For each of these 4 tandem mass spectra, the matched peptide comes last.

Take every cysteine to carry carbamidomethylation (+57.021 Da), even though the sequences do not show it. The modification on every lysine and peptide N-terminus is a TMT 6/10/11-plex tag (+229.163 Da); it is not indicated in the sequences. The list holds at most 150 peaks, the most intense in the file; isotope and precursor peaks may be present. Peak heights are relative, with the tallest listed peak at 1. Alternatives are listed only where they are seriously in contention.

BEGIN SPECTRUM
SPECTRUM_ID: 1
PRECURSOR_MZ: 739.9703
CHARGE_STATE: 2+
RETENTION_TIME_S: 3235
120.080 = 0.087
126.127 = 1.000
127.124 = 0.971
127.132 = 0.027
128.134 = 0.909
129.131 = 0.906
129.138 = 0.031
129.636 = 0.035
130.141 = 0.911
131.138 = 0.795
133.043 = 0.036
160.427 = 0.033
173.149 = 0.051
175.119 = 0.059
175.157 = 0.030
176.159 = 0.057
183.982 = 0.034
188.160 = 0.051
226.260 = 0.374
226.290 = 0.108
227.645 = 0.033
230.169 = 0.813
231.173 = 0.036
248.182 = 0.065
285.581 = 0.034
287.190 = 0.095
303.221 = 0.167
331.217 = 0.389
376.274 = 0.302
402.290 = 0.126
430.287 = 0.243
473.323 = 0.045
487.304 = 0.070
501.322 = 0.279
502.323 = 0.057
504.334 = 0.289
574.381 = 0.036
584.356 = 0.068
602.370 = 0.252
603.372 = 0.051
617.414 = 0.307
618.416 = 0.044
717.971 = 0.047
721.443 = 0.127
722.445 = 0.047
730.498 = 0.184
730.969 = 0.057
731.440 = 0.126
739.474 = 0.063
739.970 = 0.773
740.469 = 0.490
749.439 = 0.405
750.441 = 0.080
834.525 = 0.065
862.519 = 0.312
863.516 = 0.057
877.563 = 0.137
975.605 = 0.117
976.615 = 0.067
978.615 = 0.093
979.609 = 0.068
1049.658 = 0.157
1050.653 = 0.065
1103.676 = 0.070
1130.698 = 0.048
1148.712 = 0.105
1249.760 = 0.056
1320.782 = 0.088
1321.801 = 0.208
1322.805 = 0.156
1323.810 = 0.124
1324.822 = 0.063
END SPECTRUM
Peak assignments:
mz,ion
376.274,y1 +K
504.334,y2 +Q
617.414,y3 +L
730.498,y4 +I
877.563,y5 +F
978.615,y6 +T
1049.658,y7 +A
1148.712,y8 +V
331.217,b1 +T
430.287,b2 +V
501.322,b3 +A
602.370,b4 +T
749.439,b5 +F
862.519,b6 +I
975.605,b7 +L
1103.676,b8 +Q
487.304,y2-NH3
1130.698,y8-H2O
584.356,b4-H2O
303.221,a1
402.290,a2
473.323,a3
721.443,a5
834.525,a6
730.969,precursor-H2O 2+
739.970,precursor 2+
120.080,F immonium
230.169,whole tag
126.127,tag reporter
127.124,tag reporter
127.132,tag reporter
128.134,tag reporter
129.131,tag reporter
129.138,tag reporter
130.141,tag reporter
131.138,tag reporter
231.173,whole tag iso1
502.323,b3 iso1
603.372,b4 iso1
618.416,y3 iso1
722.445,a5 iso1
740.469,precursor 2+ iso1
750.441,b5 iso1
863.516,b6 iso1
976.615,b7 iso1
1050.653,y7 iso1
Best candidate: TVATFILQK 0.99

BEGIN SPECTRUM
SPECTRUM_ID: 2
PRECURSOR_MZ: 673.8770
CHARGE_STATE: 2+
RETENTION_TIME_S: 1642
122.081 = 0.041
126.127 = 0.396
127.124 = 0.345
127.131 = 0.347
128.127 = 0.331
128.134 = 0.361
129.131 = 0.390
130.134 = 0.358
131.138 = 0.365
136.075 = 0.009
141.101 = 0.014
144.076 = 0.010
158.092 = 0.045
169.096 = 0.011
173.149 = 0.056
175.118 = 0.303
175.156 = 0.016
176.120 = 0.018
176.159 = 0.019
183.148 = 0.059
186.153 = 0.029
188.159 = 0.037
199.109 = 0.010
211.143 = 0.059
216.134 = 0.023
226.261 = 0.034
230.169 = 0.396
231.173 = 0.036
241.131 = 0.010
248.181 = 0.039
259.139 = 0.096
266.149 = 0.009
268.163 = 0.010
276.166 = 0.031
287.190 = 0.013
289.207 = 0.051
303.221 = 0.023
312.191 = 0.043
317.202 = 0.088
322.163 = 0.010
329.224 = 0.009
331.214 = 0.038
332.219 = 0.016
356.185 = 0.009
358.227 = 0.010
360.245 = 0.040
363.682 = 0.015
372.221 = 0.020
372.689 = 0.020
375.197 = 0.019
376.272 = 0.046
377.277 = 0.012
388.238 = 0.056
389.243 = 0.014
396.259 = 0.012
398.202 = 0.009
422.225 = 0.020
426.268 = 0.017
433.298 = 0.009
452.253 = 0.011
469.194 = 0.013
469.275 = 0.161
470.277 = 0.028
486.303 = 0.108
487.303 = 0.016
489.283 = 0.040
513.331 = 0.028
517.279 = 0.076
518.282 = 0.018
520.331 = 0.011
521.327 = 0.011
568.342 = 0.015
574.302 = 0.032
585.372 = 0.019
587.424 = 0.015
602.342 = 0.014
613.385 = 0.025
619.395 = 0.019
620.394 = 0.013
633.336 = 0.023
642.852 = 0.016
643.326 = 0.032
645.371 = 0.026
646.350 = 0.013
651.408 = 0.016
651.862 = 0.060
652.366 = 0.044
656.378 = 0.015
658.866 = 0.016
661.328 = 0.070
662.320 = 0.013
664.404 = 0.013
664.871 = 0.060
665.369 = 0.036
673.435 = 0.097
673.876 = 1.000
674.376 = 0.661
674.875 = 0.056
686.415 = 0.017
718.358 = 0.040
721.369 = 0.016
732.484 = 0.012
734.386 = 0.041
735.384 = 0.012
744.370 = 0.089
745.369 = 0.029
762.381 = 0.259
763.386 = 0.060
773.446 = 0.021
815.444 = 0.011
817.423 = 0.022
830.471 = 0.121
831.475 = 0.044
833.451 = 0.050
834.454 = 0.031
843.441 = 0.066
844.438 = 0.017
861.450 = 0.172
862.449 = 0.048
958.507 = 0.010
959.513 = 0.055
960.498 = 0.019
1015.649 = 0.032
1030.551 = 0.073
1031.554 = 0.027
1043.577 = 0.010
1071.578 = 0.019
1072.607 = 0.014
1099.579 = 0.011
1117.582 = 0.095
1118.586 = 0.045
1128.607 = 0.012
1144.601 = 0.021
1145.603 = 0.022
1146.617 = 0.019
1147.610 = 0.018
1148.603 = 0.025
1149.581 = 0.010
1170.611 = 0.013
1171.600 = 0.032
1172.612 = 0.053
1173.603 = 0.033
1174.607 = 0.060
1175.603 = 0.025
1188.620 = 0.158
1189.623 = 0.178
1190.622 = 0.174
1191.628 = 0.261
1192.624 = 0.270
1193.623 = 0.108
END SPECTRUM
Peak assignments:
mz,ion
175.118,y1 +R
276.166,y2 +T
486.303,y4 +PL
585.372,y5 +V
686.415,y6 +T
773.446,y7 +S
830.471,y8 +G
959.513,y9 +E
1030.551,y10 +A
317.202,b1 +S
388.238,b2 +A
517.279,b3 +E
574.302,b4 +G
661.328,b5 +S
762.381,b6 +T
861.450,b7 +V
958.507,b8 +P
1071.578,b9 +L
158.092,y1-NH3
259.139,y2-NH3
372.221,y3-NH3
469.275,y4-NH3
568.342,y5-NH3
643.326,b5-H2O
744.370,b6-H2O
843.441,b7-H2O
289.207,a1
360.245,a2
489.283,a3
633.336,a5
734.386,a6
833.451,a7
664.871,precursor-H2O 2+
673.876,precursor 2+
183.148,internal-PL-CO
211.143,internal-PL
312.191,internal-PLT
230.169,whole tag
126.127,tag reporter
127.124,tag reporter
127.131,tag reporter
128.127,tag reporter
128.134,tag reporter
129.131,tag reporter
130.134,tag reporter
131.138,tag reporter
176.120,y1 iso1
231.173,whole tag iso1
389.243,b2 iso1
470.277,y4-NH3 iso1
487.303,y4 iso1
518.282,b3 iso1
665.369,precursor-H2O 2+ iso1
674.376,precursor 2+ iso1
674.875,precursor 2+ iso2
735.384,a6 iso1
745.369,b6-H2O iso1
763.386,b6 iso1
831.475,y8 iso1
834.454,a7 iso1
844.438,b7-H2O iso1
862.449,b7 iso1
1031.554,y10 iso1
Best candidate: SAEGSTVPLTR 0.99

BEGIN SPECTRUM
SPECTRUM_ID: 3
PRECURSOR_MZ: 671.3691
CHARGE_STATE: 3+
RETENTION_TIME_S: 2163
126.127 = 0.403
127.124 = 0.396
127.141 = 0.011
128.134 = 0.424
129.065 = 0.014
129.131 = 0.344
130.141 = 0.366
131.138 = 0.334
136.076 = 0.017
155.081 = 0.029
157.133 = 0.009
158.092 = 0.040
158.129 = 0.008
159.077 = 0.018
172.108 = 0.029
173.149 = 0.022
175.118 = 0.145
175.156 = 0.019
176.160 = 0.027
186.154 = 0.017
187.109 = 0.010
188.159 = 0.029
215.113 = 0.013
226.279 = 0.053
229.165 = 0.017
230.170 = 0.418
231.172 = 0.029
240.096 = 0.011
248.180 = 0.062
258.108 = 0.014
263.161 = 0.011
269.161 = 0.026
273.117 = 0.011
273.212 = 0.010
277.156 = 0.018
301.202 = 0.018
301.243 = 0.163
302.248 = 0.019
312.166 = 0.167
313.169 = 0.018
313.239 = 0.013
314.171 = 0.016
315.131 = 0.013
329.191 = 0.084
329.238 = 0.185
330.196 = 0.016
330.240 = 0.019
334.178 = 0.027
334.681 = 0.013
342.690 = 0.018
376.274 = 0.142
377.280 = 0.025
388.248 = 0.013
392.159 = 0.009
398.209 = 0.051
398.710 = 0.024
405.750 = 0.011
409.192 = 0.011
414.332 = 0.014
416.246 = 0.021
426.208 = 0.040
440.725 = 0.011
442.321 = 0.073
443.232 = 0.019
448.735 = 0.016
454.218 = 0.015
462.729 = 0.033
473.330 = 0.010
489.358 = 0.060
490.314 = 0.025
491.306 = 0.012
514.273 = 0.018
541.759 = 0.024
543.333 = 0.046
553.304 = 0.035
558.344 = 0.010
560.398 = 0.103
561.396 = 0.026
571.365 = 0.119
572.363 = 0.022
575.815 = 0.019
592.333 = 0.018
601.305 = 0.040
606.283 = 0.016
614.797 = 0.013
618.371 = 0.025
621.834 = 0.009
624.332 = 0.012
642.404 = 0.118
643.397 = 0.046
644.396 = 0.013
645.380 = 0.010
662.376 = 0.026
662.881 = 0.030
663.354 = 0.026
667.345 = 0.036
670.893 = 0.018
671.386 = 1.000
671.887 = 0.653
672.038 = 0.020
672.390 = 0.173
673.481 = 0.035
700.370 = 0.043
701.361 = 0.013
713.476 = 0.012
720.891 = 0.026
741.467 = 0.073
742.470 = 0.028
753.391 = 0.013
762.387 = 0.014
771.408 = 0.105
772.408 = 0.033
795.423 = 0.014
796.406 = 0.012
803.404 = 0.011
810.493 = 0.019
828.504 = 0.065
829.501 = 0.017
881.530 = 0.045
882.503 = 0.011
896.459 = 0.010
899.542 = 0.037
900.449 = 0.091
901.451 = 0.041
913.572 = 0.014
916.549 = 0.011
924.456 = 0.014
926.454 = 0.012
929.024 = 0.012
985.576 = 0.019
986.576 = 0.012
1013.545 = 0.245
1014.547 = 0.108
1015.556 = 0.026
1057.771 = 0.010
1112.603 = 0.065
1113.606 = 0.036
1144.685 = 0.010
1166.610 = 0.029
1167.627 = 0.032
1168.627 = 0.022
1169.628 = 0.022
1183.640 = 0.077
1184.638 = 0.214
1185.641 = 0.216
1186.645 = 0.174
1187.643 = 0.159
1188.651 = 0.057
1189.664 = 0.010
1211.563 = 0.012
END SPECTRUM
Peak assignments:
mz,ion
376.274,y1 +K
489.358,y2 +I
560.398,y3 +A
673.481,y4 +I
416.246,b1 +W
553.304,b2 +H
277.156,b2 2+
667.345,b3 +N
334.178,b3 2+
795.423,b4 +Q
398.209,b4 2+
924.456,b5 +E
462.729,b5 2+
541.759,b7 2+ +TG
1211.563,b8 +E
606.283,b8 2+
762.387,b11 2+ +QIA
913.572,y6-NH3
454.218,b5-NH3 2+
388.248,a1
896.459,a5
230.170,whole tag
126.127,tag reporter
127.124,tag reporter
128.134,tag reporter
129.131,tag reporter
130.141,tag reporter
131.138,tag reporter
231.172,whole tag iso1
334.681,b3 2+ iso1
377.280,y1 iso1
398.710,b4 2+ iso1
561.396,y3 iso1
Best candidate: WHNQETGEQIAIK 0.90

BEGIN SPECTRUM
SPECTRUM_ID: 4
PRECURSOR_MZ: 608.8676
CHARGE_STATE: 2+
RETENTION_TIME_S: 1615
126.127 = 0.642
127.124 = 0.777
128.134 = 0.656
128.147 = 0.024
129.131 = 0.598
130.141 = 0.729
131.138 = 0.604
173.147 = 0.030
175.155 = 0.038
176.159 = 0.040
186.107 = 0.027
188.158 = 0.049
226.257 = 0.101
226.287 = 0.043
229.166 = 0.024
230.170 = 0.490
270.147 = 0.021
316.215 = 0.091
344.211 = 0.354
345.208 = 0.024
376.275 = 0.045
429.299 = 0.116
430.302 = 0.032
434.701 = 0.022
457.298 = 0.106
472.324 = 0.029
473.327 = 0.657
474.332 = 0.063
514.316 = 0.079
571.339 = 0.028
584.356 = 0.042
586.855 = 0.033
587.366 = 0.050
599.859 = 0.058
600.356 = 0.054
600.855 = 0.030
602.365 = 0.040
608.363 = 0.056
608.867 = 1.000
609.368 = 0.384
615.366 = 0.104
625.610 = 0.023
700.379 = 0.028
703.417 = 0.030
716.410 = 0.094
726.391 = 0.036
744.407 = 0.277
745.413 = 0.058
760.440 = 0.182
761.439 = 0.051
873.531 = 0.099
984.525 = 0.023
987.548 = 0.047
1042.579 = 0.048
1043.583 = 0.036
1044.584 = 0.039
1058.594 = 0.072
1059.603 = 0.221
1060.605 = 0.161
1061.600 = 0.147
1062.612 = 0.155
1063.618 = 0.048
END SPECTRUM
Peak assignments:
mz,ion
376.275,y1 +K
473.327,y2 +P
602.365,y3 +E
703.417,y4 +T
760.440,y5 +G
873.531,y6 +L
344.211,b1 +N
457.298,b2 +L
514.316,b3 +G
615.366,b4 +T
744.407,b5 +E
584.356,y3-H2O
726.391,b5-H2O
316.215,a1
429.299,a2
587.366,a4
716.410,a5
599.859,precursor-H2O 2+
608.867,precursor 2+
230.170,whole tag
126.127,tag reporter
127.124,tag reporter
128.134,tag reporter
129.131,tag reporter
130.141,tag reporter
131.138,tag reporter
430.302,a2 iso1
474.332,y2 iso1
600.356,precursor-H2O 2+ iso1
600.855,precursor-H2O 2+ iso2
609.368,precursor 2+ iso1
745.413,b5 iso1
761.439,y5 iso1
Best candidate: NLGTEPK 0.99

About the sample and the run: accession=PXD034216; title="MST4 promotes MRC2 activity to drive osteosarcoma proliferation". Species sampled: Homo sapiens. Experimental condition: strain: SaOS-2; material: osteosarcoma cells; tmt mix: MST4 overexpression and empty vector control, three replicates each. Enzymatic digestion was performed using trypsin. The instrument was Orbitrap Fusion, and the fragmentation method was HCD.